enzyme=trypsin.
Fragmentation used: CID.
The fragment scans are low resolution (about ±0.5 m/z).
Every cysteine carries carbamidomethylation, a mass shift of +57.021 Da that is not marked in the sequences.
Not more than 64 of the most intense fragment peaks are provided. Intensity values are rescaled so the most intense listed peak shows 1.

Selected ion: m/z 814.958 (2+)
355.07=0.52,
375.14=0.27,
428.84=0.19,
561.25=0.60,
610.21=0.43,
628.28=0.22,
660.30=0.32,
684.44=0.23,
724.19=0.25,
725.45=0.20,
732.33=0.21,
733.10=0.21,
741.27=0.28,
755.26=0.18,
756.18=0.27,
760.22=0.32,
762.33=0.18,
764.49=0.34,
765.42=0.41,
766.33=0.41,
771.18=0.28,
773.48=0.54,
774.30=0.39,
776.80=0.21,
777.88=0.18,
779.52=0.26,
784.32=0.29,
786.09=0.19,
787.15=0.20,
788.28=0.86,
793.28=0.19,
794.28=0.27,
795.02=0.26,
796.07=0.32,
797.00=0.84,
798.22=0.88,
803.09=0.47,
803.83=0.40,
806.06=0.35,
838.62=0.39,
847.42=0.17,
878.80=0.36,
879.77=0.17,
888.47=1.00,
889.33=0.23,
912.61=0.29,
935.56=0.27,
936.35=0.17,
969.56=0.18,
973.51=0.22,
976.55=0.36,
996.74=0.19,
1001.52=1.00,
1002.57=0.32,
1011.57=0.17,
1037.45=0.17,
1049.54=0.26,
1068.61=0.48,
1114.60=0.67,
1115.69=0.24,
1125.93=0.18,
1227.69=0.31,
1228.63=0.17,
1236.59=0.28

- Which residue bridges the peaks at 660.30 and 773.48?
  Peak-to-peak difference 113.18; matches leucine or isoleucine (L/I), residue mass 113.08.

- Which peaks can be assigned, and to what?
  y3 = 375.14 | y5 = 561.25 | y6 = 660.30 | y7 = 773.48 | y8 = 888.47 | y9 = 1001.52 | y10 = 1114.60 | y11 = 1227.69 | b6 = 628.28 | b7 = 741.27 | b9 = 969.56 | b10 = 1068.61 | b6-H2O = 610.21 | b12-H2O = 1236.59 | precursor-H2O++ = 806.06 | y8 iso1 = 889.33 | y9 iso1 = 1002.57 | y10 iso1 = 1115.69 | y11 iso1 = 1228.63

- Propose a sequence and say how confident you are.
  SEGQLLLDLVSVLDK
Assignment confidence: 99%

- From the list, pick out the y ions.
  y3, y5, y6, y7, y8, y9, y10 and y11.